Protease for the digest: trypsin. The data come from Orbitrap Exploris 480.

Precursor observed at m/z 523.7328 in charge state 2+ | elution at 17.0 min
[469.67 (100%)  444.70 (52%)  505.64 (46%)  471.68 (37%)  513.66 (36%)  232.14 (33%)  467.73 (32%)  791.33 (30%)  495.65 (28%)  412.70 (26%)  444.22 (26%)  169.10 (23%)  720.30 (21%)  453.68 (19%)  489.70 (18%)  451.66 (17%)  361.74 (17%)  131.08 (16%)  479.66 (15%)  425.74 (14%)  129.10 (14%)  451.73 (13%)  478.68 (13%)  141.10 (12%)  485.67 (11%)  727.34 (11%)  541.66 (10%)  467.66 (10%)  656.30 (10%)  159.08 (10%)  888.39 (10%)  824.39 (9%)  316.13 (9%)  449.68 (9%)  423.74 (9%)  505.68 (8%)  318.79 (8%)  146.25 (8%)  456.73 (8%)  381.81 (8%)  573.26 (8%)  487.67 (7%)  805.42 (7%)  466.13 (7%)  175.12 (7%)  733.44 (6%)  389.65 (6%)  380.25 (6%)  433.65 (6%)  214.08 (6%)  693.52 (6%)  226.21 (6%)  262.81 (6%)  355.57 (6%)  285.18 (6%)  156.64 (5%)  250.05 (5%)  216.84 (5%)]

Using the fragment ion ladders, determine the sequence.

Precursor m/z = 523.7328, charge = 2+, neutral mass = 1045.451 Da.

Reading from the C-terminal end, the y series starts at water plus a proton (19.018):
y1 175.12: +156.10 = R
y2 232.14: +57.02 = G
y4 444.22: +212.08 = possibly D + P
y5 573.26: +129.04 = E
y6 720.30: +147.04 = M(+15.99)
y7 791.33: +71.03 = A
y8 888.39: +97.06 = P
Between the last y ion and the whole peptide (MH+): 158.07 = possibly A + S, or G + T

Result: [158.07]PAM[+15.9949]E[212.08]GR, incomplete where a mass is shown.

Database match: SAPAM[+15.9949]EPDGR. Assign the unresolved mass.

158.07: SA, 158.069 by calculation
212.08: PD, 212.080 by calculation
The whole peptide comes to 1045.450 Da, against 1045.451 measured.

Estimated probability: 0.99
Peaks accounted for:
175.12	y1
232.14	y2
444.22	y4
573.26	y5
720.30	y6
791.33	y7
888.39	y8
444.70	y8²⁺
159.08	b2
656.30	y6-CH4SO
727.34	y7-CH4SO
824.39	y8-CH4SO
412.70	y8-CH4SO²⁺
131.08	a2
316.13	PAM[+15.9949] internal